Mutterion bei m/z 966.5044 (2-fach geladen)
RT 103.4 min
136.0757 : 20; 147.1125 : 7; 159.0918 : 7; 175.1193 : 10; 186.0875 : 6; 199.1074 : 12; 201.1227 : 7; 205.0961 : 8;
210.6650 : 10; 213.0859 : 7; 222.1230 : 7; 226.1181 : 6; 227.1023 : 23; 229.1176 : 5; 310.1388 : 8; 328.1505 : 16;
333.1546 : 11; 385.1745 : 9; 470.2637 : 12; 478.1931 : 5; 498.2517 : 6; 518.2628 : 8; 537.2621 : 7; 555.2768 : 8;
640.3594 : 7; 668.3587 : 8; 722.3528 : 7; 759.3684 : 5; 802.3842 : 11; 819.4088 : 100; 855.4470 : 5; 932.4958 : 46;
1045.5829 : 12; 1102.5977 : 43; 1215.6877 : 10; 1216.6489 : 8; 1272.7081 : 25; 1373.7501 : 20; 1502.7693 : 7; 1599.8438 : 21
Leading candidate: FGQPETGLGIIPGFGGTQR (very strong)
PTMs: none
Theoretical neutral mass: 1930.9901 Da
Explained intensity: 77%
Backbone bonds with an ion: 13 of 18
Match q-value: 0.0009
Residues whose order the peaks leave open: F1-G2, G13-F14, G15-Q18
Peak identities: y1 +R (175.1193); y5 (518.2628); y7 +GF (722.3528); y8 +P (819.4088); y9 +I (932.4958); y10 +I (1045.5829); y11 +G (1102.5977); y12 +L (1215.6877); y13 +G (1272.7081); y14 +T (1373.7501); y15 +E (1502.7693); y16 +P (1599.8438); b2 +FG (205.0961); b3 +Q (333.1546); y8-NH3 (802.3842); y17-H2O++ (855.4470); int. GQ (186.0875); int. PE-CO (199.1074); int. QP (226.1181); int. PE (227.1023); int. PET-H2O (310.1388); int. PET (328.1505); int. PETGL (498.2517); int. PETGLG (555.2768)

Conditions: Fecal proteins reduced (DTT), alkylated (iodoacetamide), SP3 bead clean-up, trypsin digestion, two peptide elution fractions; nanoLC on Acclaim PepMap C18 coupled via TriVersa NanoMate to Q Exactive HF, full MS 350-1550 m/z at 120,000 resolution, label-free. Proteins were proteolysed with trypsin. The mass spectrometer was Q Exactive HF.